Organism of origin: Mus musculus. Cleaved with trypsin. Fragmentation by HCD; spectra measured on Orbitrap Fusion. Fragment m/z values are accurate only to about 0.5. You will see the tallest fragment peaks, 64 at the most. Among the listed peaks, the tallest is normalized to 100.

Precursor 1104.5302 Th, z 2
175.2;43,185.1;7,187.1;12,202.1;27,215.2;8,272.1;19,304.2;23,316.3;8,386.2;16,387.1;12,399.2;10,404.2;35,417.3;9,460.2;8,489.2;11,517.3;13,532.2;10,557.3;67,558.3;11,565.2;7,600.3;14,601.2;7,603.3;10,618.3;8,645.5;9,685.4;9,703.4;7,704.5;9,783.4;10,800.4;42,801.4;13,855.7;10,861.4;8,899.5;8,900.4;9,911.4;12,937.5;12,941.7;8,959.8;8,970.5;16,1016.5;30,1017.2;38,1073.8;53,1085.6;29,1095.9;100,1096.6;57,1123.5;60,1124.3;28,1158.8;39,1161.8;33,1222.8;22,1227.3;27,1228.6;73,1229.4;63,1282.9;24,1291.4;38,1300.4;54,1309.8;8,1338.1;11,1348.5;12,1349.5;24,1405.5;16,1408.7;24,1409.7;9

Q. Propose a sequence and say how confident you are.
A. RDLGDQDVSNSFTQVLEER (confidence 99%)

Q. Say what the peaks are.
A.
y1: 175.2
b2: 272.1
y2: 304.2
b5: 557.3
b5 isotope: 558.3
y5: 645.5
b6: 685.4
b7-NH3: 783.4
b7: 800.4
b7 isotope: 801.4
b8: 899.5
parent-H2O^2: 1095.9
y11: 1309.8
y12: 1408.7
y12 isotope: 1409.7

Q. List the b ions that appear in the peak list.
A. b2, b5, b6, b7 and b8.